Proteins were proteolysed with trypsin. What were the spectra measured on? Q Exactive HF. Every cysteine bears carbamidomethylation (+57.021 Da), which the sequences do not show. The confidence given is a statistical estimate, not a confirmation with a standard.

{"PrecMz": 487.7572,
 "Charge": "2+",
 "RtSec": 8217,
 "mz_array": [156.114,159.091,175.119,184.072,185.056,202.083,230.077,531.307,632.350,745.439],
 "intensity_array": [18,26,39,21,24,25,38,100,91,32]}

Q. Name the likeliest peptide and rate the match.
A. NDLTGWLR [confident, 98%]

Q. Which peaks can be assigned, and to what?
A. 175.119: y1 | 531.307: y4 | 632.350: y5 | 745.439: y6 | 230.077: b2 | 202.083: a2 | 159.091: immonium W

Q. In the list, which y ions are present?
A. y1, y4, y5 and y6.

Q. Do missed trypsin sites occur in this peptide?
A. The peptide contains none.

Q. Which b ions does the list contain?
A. b2.